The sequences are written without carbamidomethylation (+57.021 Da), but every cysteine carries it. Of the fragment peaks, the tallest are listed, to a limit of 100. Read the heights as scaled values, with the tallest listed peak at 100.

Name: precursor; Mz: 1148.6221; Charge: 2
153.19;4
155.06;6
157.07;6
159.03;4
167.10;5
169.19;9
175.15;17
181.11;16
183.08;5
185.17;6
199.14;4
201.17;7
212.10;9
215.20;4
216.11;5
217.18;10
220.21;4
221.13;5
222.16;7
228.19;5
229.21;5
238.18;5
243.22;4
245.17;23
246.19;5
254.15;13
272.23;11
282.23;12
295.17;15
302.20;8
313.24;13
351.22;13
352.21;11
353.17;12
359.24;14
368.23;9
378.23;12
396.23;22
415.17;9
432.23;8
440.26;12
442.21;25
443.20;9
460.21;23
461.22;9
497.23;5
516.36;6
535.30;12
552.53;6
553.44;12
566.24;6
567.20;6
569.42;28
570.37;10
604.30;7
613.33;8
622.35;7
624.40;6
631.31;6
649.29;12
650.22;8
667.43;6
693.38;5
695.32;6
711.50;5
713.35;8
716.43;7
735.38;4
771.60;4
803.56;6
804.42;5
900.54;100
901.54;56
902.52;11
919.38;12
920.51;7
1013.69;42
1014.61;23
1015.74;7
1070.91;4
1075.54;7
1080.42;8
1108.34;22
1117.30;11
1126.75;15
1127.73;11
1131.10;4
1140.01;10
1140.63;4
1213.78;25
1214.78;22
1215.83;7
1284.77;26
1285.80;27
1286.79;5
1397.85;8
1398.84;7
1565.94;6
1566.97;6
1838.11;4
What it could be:
- M[+15.9949]PGGTPSSPALASILPSFPALLR (confidence 99%)
Calculated mass: 2295.2297 Da | Matched intensity: 50% | Backbone bonds with an ion: 15 of 22 | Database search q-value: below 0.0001 | From protein: 3-hydroxyacyl-CoA dehydrogenase (MSMEG_5720, A0R465) | Position in protein: 228-250 | Taxon: Mycolicibacterium smegmatis | Order taken from the database: M1-P2, P6-S8, P9-A10, P19-L22
Annotated peaks: y8 900.54; y8 isotope 901.54; y9 1013.69; y5 569.42; y12 1284.77; b5-H2O 442.21; y11 1213.78; b5 460.21; b2 245.17; y9 isotope 1014.61; y11 isotope 1214.78; y1 175.15; y10 1126.75; b4 359.24; y18++ 919.38; y10 isotope 1127.73; y5 isotope 570.37; a2 217.18; b5-H2O isotope 443.20; b5 isotope 461.22; b3 302.20; b8-H2O 713.35; a5 432.23; y13 1397.85; y13 isotope 1398.84; y6 716.43; y7 803.56; y1-H2O 157.07; y15 1565.94; y15 isotope 1566.97

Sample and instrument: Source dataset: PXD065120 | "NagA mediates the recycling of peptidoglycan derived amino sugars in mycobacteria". Sample from Mycolicibacterium smegmatis. Sample details: material: whole cells; medium: Middlebrook 7H9; time: mid-exponential phase (OD600 0.8); genotype: wild type. enzyme=trypsin. The instrument in this experiment was Orbitrap Fusion. Fragment masses are of low resolution, good to about 0.5 m/z.